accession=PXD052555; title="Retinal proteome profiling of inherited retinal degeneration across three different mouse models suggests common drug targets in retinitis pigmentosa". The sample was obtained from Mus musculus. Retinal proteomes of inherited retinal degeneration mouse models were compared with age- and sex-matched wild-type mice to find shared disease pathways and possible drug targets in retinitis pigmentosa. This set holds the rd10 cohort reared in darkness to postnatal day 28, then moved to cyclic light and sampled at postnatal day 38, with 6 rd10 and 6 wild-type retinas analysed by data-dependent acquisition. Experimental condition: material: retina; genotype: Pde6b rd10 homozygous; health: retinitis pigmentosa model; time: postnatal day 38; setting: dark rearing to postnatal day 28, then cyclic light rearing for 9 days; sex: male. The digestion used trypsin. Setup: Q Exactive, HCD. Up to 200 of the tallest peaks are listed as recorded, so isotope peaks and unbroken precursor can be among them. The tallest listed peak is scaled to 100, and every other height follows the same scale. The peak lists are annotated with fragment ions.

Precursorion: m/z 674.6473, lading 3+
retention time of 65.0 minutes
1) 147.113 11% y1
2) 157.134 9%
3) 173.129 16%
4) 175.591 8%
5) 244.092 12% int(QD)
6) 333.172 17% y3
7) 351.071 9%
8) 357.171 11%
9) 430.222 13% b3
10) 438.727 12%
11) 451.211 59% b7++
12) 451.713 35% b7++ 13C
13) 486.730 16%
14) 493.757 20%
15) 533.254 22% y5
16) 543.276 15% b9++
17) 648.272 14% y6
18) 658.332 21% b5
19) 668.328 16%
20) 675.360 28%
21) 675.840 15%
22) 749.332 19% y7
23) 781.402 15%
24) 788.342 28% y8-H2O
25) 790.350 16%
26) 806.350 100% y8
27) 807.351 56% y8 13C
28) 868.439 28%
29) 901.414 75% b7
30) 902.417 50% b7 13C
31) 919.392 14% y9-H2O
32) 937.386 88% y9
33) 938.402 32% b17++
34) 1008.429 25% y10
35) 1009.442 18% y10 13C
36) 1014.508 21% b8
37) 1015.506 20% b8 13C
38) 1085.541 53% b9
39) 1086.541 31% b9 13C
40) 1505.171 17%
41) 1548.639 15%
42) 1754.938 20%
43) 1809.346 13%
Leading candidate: LC(+57.02)RVEQDLAMGTDAEGEK
Confidence: near certain, 99%
Runners-up: none close
PTMs: carbamidomethylation on C2
Formula: C81H136N24O32S2
Mass error: +0.3 ppm
Share of listed intensity explained: 75%
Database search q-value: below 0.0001
Protein match: Syntaxin-binding protein 1 (Stxbp1, O08599)
Taxon: Mus musculus
Precursor neutral mass: 2020.920 Da